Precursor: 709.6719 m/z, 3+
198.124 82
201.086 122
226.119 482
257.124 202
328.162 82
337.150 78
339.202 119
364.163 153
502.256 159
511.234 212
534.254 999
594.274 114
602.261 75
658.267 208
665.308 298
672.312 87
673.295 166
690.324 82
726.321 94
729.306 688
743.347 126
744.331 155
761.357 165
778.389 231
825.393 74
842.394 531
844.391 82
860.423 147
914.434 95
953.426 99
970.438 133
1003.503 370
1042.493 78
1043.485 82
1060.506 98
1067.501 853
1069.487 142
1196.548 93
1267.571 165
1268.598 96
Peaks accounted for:
y3: 364.163
y4: 511.234
y5: 658.267
y6: 729.306
y7: 842.394
y8: 970.438
y9: 1067.501
y9++: 534.254
y10: 1196.548
y11: 1267.571
b3: 257.124
b4: 328.162
b8: 690.324
b9: 761.357
b10: 860.423
b12: 1060.506
y5-CH4SO: 594.274
y6-CH4SO: 665.308
y7-CH4SO: 778.389
y8-NH3: 953.426
y9-CH4SO: 1003.503
y9-CH4SO++: 502.256
b8-H2O: 672.312
b8-NH3: 673.295
b9-H2O: 743.347
b9-NH3: 744.331
b11-NH3: 914.434
b12-H2O: 1042.493
b12-NH3: 1043.485
b14-NH3: 1268.598
internal-PQ-CO: 198.124
internal-AE: 201.086
internal-PQ: 226.119
internal-PQI: 339.202
Ranking:
- AANAGTGFAVAEPQIAM[Oxidation]FC[Carbamidomethyl]GK (0.99)
Mods: oxidation on M17 and carbamidomethylation on C19
Monoisotopic mass: 2125.9925 Da
Precursor error: +0.6 ppm
Intensity explained: 93%
Bond coverage: 13 of 20
Source protein: Amyloid beta precursor like protein 2 (APLP2, Q06481)
Residues: 38-58
Protein's organism: Homo sapiens
Order taken from the database: A1-N3, G5-F8, C19-K21

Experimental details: Material from Homo sapiens was analysed. Experimental condition: material: exosomes (extracellular vesicles) from AML blasts; clinical group: acute myeloid leukemia; method: LC-MS/MS, Q Exactive. Tandem mass spectra were obtained by HCD.